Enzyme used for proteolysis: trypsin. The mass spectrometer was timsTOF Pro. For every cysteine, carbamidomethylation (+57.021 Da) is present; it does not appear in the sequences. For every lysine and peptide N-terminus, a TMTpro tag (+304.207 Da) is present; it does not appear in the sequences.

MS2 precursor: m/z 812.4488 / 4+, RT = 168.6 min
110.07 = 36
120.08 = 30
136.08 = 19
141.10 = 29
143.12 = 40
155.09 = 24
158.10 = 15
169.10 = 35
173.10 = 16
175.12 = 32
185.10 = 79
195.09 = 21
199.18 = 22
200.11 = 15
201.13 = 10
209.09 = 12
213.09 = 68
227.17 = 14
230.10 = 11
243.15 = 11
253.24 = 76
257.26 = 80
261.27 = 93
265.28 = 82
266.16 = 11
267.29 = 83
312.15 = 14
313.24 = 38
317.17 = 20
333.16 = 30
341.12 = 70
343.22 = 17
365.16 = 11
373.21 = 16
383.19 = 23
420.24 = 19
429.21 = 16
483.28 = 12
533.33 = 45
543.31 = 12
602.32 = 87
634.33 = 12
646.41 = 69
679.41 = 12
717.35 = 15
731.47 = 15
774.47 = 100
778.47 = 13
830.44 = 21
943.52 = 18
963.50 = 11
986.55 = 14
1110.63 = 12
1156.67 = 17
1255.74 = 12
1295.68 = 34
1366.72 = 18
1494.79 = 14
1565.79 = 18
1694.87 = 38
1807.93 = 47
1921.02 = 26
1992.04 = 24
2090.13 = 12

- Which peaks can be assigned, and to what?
  774.47 -> b4 | 602.32 -> y6 | 646.41 -> b3 | 1807.93 -> y18 | 533.33 -> b2 | 1694.87 -> y17 | 110.07 -> imm(H) | 1295.68 -> y13 | 1921.02 -> y19 | 1992.04 -> y20 | 383.19 -> internal PDVA | 830.44 -> y8 | 420.24 -> b1 | 1366.72 -> y14 | 943.52 -> y9 | 1565.79 -> y16 | 1156.67 -> b8 | 717.35 -> y7 | 312.15 -> internal PDV | 986.55 -> b6 | 1494.79 -> y15 | 1255.74 -> b9

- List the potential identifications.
  DLLQPDVAVALLEAQAGTGHIIDPATSAR
ID confidence: 99%

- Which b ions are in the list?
  b1, b2, b3, b4, b6, b8 and b9.

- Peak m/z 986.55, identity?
  For m/z 986.55, the assignment is b6: the first 6 residues (DLLQPD), charge 1+.

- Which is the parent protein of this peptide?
  Plectin (PLEC, Q9JI55), residues 2973 to 3001; it is shared, with other genes numbering 2.

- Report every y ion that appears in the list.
  y6, y7, y8, y9, y13, y14, y15, y16, y17, y18, y19 and y20.